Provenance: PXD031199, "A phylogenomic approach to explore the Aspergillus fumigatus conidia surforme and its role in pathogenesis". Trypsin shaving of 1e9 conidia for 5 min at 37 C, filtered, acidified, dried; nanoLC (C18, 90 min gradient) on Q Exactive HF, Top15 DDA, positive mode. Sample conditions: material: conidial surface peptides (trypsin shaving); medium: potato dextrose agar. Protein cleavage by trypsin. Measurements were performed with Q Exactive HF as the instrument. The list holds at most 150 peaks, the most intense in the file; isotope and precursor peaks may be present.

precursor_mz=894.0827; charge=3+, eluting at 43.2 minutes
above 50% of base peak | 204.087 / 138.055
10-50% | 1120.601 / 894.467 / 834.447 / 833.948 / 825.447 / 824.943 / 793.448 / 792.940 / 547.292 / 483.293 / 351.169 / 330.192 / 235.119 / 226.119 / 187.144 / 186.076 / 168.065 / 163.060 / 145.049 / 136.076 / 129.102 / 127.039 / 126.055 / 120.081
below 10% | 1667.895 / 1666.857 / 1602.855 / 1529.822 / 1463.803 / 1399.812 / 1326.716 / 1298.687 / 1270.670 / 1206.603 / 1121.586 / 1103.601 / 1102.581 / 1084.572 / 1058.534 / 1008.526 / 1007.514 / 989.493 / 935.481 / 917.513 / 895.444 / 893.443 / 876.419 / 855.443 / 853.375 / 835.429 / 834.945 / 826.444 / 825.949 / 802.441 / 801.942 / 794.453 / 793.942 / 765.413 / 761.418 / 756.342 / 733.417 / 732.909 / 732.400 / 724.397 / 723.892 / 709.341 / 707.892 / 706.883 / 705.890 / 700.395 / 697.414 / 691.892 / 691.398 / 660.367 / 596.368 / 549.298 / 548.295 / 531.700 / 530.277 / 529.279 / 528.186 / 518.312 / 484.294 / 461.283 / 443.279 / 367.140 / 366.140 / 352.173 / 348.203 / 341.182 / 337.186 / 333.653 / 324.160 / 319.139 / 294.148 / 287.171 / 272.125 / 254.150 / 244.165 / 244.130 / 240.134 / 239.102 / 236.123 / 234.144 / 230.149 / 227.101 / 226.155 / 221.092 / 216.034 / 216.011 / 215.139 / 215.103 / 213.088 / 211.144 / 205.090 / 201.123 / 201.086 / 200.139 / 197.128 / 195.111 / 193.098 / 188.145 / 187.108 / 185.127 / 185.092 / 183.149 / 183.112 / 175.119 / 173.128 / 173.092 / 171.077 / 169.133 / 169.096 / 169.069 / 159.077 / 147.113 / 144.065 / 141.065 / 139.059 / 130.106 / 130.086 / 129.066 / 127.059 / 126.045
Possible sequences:
* HPILGN(+1216.42)ATLPVGM(+15.99)K: high
Modified residues: an N-glycan of composition HexNAc2Hex5 on N6 and oxidation on M13
Molecular formula: C111H186N20O53S
Error: +2.5 ppm
Explained intensity: 55%
Backbone bonds with an ion: 9 of 13
Precursor neutral mass: 2679.226 Da
Residues the ladder does not order: H1-P2, N6-T8, P10-V11
Fragment annotation:
* 129.102 = y(1)-H2O
* 130.086 = y(1)-NH3
* 130.106 = y(1)-H2O M+1
* 138.055 = HexNAc fragment
* 139.059 = HexNAc fragment M+1
* 144.065 = HexNAc fragment
* 147.113 = y(1)
* 168.065 = HexNAc-2H2O
* 169.069 = HexNAc-2H2O M+1
* 169.133 = int PV-CO
* 173.092 = int AT
* 183.149 = int PI-CO
* 186.076 = HexNAc-H2O
* 187.144 = int TL-CO
* 188.145 = int TL-CO M+1
* 197.128 = int PV
* 204.087 = HexNAc
* 205.090 = HexNAc M+1
* 211.144 = int PI
* 215.139 = int TL
* 230.149 = y(2)-CH4SO
* 235.119 = b(2)
* 236.123 = b(2) M+1
* 254.150 = int PVG
* 287.171 = y(3)-CH4SO
* 294.148 = y(2)
* 330.192 = b(3)-H2O
* 348.203 = b(3)
* 351.169 = y(3)
* 352.173 = y(3) M+1
* 366.140 = HexHexNAc
* 367.140 = HexHexNAc M+1
* 461.283 = b(4)
* 483.293 = y(5)-CH4SO
* 484.294 = y(5)-CH4SO M+1
* 518.312 = b(5)
* 528.186 = Hex2HexNAc
* 547.292 = y(5)
* 548.295 = y(5) M+1
* 549.298 = y(5) M+2
* 660.367 = y(6)
* 732.400 = Y0++
* 833.948 = Y1++
* 834.447 = Y1++ M+1
* 834.945 = Y1++ M+2
* 917.513 = b(9)
* 935.481 = Y2++
* 1463.803 = Y0